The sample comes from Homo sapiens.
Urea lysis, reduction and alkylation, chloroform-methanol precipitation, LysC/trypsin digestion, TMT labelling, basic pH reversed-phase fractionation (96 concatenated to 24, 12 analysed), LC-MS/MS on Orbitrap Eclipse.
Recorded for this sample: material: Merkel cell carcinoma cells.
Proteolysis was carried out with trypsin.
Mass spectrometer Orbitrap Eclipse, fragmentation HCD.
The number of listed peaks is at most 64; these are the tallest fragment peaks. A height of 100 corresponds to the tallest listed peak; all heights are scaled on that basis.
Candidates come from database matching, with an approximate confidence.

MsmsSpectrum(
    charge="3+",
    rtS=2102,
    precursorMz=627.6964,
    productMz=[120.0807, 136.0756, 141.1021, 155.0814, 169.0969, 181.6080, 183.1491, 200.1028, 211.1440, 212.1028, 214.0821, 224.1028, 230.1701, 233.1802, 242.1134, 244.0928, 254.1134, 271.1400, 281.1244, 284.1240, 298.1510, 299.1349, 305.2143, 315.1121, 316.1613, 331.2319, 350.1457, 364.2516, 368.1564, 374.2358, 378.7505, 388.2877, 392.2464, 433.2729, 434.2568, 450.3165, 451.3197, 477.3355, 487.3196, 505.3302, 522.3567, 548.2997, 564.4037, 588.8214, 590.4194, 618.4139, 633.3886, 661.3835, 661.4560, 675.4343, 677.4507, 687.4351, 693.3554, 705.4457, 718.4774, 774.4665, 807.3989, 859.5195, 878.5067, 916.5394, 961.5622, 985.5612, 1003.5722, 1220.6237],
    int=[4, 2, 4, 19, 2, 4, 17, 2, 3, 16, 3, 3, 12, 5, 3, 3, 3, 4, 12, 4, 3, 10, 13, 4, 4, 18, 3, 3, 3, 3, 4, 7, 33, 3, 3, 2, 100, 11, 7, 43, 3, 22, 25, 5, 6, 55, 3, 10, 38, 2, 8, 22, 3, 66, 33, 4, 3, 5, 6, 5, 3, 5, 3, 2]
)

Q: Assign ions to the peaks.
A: 451.3197 (y1), 564.4037 (y2), 661.4560 (y3), 331.2319 (y3++), 718.4774 (y4), 878.5067 (y5), 588.8214 (y9++), 392.2464 (b1), 505.3302 (b2), 618.4139 (b3), 705.4457 (b4), 859.5195 (b6), 916.5394 (b7), 1003.5722 (b8), 1220.6237 (b10), 487.3196 (b2-H2O), 687.4351 (b4-H2O), 985.5612 (b8-H2O), 364.2516 (a1), 477.3355 (a2), 590.4194 (a3), 677.4507 (a4), 155.0814 (internal PG), 183.1491 (internal PI-CO), 211.1440 (internal PI), 212.1028 (internal PGG), 224.1028 (internal SPG-H2O), 242.1134 (internal SPG), 299.1349 (internal SPGG), 315.1121 (internal C[Carbamidomethyl]GP), 305.2143 (whole tag)

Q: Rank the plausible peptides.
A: {"[TMTpro]-SILSPGGSC[Carbamidomethyl]GPIK[TMTpro]": "secure"}

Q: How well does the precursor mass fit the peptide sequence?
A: m/z (calc) = 627.6968; error = -0.7 ppm.

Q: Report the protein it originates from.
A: General transcription factor II-I (GTF2I, P78347), residues 207 to 219.

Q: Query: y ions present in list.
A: y1, y2, y3, y4, y5 and y9.